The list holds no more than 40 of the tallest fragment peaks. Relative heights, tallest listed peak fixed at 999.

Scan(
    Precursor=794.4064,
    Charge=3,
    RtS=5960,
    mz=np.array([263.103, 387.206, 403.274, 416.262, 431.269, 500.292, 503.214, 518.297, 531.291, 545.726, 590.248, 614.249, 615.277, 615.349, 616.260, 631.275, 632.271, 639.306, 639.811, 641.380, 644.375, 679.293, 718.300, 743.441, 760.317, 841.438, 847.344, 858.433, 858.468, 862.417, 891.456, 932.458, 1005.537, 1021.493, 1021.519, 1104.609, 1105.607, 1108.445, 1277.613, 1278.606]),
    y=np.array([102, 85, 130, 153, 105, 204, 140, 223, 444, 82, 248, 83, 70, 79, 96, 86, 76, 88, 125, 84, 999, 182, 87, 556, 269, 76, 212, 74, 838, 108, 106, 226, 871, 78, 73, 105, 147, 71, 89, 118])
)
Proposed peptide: IGFLSPFEEQEVFDVIDQLR
Estimated confidence: 99%
PTMs: none
Formula: C110H165N25O34
Monoisotopic mass: 2380.1951 Da
Mass error: +1.0 ppm
Share of listed intensity explained: 72%
Bonds covered: 11 of 19
Ion assignments:
416.262: y(3) +QLR
531.291: y(4) +D
644.375: y(5) +I
743.441: y(6) +V
858.468: y(7) +D
1005.537: y(8) +F
1104.609: y(9) +V
932.458: y(15) 2+
431.269: b(4)
518.297: b(5) +S
615.349: b(6) +P
891.456: b(8) +FE
1277.613: b(11) +EQE
841.438: y(7)-NH3
500.292: b(5)-H2O
263.103: internal FD
503.214: internal PFEE
631.275: internal PFEEQ
760.317: internal PFEEQE
1278.606: b(11) iso1

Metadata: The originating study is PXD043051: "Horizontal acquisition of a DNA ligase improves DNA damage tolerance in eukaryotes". Origin (species): Adineta vaga. Experimental condition: material: whole animal soluble protein extract. Protease used: trypsin. MS instrument: timsTOF Pro.